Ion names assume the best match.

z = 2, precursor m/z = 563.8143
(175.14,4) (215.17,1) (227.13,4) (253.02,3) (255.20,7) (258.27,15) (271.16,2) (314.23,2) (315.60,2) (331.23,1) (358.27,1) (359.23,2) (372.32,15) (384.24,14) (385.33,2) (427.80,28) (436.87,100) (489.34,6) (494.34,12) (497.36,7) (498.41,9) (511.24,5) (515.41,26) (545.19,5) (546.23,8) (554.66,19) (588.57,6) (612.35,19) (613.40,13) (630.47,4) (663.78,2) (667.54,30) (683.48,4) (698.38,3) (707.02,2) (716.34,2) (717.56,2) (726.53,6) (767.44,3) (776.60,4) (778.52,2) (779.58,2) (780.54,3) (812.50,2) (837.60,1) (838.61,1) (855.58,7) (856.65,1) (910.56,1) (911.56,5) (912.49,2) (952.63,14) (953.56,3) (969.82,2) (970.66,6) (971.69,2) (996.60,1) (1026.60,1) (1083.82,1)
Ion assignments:
ion	m/z
y1	175.14
y2	331.23
y4	515.41
y4(2+)	258.27
y5	630.47
y6(2+)	372.32
y7(2+)	436.87
y8(2+)	494.34
b2	255.20
b3	384.24
b4	497.36
b5	612.35
b6	683.48
b8	952.63
y4-NH3	498.41
y6-NH3	726.53
y7-NH3	855.58
y7-H2O(2+)	427.80
a2	227.13
parent-H2O(2+)	554.66
b3 13C	385.33
y7-NH3 13C	856.65
b8 13C	953.56
Likeliest peptide: (+26)-LDELDALRR
Assignment confidence: 90%
Theoretical neutral mass: 1125.6142 Da | Backbone bonds with an ion: 8 of 8 | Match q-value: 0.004

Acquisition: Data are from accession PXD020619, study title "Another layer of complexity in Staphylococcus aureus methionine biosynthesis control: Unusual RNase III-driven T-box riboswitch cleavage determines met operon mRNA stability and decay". Derived from Staphylococcus aureus subsp. aureus str. Newman. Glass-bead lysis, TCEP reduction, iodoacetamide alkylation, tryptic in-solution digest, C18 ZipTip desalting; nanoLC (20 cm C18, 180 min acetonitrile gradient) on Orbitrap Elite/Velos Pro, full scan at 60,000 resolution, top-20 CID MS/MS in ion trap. Sample conditions: strain: Newman; material: cells; medium: chemically defined medium without methionine; treatment: methionine addition after methionine deprivation; dose: 10 mM methionine. The enzyme used for digestion was trypsin. Expect fragment mass errors of up to 0.5 m/z.